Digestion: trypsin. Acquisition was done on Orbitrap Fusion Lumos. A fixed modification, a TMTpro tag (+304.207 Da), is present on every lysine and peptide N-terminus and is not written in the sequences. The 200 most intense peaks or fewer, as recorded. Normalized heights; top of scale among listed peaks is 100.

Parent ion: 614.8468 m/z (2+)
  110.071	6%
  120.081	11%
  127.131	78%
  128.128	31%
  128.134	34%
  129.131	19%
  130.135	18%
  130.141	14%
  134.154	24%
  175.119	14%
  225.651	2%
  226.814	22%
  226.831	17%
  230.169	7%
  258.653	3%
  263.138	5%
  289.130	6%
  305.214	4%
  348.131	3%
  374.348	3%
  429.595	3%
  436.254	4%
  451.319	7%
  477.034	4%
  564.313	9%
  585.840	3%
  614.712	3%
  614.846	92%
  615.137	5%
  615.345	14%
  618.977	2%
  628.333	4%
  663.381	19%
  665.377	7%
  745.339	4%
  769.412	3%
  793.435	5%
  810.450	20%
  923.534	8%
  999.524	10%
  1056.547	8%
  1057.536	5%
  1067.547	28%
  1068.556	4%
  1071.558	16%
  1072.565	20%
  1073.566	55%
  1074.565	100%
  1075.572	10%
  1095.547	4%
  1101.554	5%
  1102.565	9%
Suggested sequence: MQVFIMR [secure]
Mods: only the fixed ones | Formula: C49[13C]7H94N12[15N]2O12S2 | Theoretical neutral mass: 1227.6793 Da | Error: -0.2 ppm | Intensity explained: 53% | Bond coverage: 6 of 6 | Measured neutral mass: 1227.679 Da | Order not shown by the fragments: none
Ions assigned: imm(F) at 120.081 | reporter at 127.131 | reporter at 128.128 | reporter at 128.134 | reporter at 129.131 | reporter at 130.135 | reporter at 130.141 | reporter at 134.154 | y1 at 175.119 | y2-NH3 at 289.130 | cleaved tag at 305.214 | b1 at 436.254 | b2 at 564.313 | precursor++ at 614.846 | precursor++ isotope at 615.345 | b3 at 663.381 | y5 at 665.377 | y6 at 793.435 | b4 at 810.450 | b5 at 923.534